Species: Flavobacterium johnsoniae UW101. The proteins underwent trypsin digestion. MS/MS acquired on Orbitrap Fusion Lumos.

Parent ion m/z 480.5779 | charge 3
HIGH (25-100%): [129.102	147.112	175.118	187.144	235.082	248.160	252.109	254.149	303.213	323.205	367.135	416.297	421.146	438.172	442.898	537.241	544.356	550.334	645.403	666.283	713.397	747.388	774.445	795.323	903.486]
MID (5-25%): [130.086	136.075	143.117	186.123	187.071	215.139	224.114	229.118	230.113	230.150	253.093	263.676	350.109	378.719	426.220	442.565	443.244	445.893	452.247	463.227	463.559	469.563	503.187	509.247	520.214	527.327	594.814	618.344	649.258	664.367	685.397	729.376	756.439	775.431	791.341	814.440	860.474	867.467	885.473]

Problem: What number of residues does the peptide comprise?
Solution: Number of residues: 12.

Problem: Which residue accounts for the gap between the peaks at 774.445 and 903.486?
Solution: Observed difference: 129.041. Matching residue: glutamate (E). Residue mass: 129.043.

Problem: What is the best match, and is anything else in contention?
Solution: NHDAVEETQLKR 99%

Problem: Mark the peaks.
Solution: 645.40 [y5+], 416.30 [y3+], 252.11 [b2+], 175.12 [y1+], 438.17 [b4+], 544.36 [y4+], 774.45 [y6+], 903.49 [y7+], 235.08 [b2-NH3+], 537.24 [b5+], 666.28 [b6+], 303.21 [y2+], 323.21 [y5++], 367.14 [b3+], 421.15 [b4-NH3+], 795.32 [b7+], 885.47 [y7-H2O+], 187.07 [int DA], 520.21 [b5-NH3+], 527.33 [y4-NH3+], 756.44 [y6-H2O+], 649.26 [b6-NH3+], 224.11 [a2+], 594.81 [y10++], 442.57 [y11+++], 443.24 [y7-H2O++], 350.11 [b3-NH3+], 509.25 [a5+], 452.25 [y7++], 230.11 [int TQ], 378.72 [y6-H2O++], 253.09 [int HD], 229.12 [int VE]